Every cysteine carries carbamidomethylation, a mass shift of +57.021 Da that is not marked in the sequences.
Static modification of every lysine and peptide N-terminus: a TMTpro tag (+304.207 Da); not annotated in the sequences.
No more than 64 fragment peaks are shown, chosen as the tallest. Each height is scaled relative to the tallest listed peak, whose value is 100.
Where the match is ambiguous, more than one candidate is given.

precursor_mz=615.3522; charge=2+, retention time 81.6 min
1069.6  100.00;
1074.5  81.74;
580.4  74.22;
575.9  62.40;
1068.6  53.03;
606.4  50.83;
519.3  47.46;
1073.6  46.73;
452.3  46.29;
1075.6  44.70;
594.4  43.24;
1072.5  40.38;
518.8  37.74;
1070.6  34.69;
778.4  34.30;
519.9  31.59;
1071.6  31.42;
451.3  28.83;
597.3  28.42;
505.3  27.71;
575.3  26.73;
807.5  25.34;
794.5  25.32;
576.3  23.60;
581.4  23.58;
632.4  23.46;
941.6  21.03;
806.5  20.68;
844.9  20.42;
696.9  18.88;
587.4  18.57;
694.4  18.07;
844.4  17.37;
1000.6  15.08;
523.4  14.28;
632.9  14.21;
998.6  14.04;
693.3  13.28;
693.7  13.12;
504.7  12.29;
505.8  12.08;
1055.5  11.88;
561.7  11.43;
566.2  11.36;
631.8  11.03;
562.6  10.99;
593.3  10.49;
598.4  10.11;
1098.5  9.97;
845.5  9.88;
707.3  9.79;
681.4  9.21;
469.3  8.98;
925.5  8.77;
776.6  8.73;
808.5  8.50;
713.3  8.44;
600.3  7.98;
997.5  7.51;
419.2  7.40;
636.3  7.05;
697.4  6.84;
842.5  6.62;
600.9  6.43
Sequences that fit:
#1 FAASLFGGR	secure, 99%
PTMs: only the fixed ones
Chemical formula: C51[13C]7H89N13[15N]2O14
Calculated mass: 1228.6889 Da
Precursor mass error: +0.8 ppm
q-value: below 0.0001
Source protein: Putative cytochrome P450 (KY5_3595, A0A291QAW5)
Protein positions: 269-277
Peak labels:
1069.6  100.00 [n/a];
1074.5  81.74 [n/a];
580.4  74.22 [n/a];
575.9  62.40 [n/a];
1068.6  53.03 [n/a];
606.4  50.83 [parent-H2O 2+];
519.3  47.46 [n/a];
1073.6  46.73 [n/a];
452.3  46.29 [b1];
1075.6  44.70 [n/a];
594.4  43.24 [b3];
1072.5  40.38 [n/a];
518.8  37.74 [n/a];
1070.6  34.69 [n/a];
778.4  34.30 [y8];
519.9  31.59 [n/a];
1071.6  31.42 [n/a];
451.3  28.83 [n/a];
597.3  28.42 [n/a];
505.3  27.71 [b2-H2O];
575.3  26.73 [n/a];
807.5  25.34 [n/a];
794.5  25.32 [b5];
576.3  23.60 [n/a];
581.4  23.58 [n/a];
632.4  23.46 [n/a];
941.6  21.03 [b6];
806.5  20.68 [n/a];
844.9  20.42 [n/a];
696.9  18.88 [n/a];
587.4  18.57 [n/a];
694.4  18.07 [n/a];
844.4  17.37 [n/a];
1000.6  15.08 [n/a];
523.4  14.28 [b2];
632.9  14.21 [n/a];
998.6  14.04 [b7];
693.3  13.28 [n/a];
693.7  13.12 [n/a];
504.7  12.29 [n/a];
505.8  12.08 [n/a];
1055.5  11.88 [b8];
561.7  11.43 [n/a];
566.2  11.36 [n/a];
631.8  11.03 [n/a];
562.6  10.99 [n/a];
593.3  10.49 [n/a];
598.4  10.11 [n/a];
1098.5  9.97 [n/a];
845.5  9.88 [n/a];
707.3  9.79 [y7];
681.4  9.21 [b4];
469.3  8.98 [n/a];
925.5  8.77 [n/a];
776.6  8.73 [b5-H2O];
808.5  8.50 [n/a];
713.3  8.44 [n/a];
600.3  7.98 [n/a];
997.5  7.51 [n/a];
419.2  7.40 [y4-NH3];
636.3  7.05 [y6];
697.4  6.84 [n/a];
842.5  6.62 [n/a];
600.9  6.43 [n/a]

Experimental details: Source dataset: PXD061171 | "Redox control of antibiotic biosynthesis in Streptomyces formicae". The biological source of the sample is Streptomyces formicae. Conditions of this sample: material: whole-cell biomass; medium: SFM agar; time: 5 days growth. Proteolytic enzyme: trypsin. Mass spectrometer Orbitrap Eclipse, fragmentation CID. MS2 resolution: low (0.5 m/z tolerance).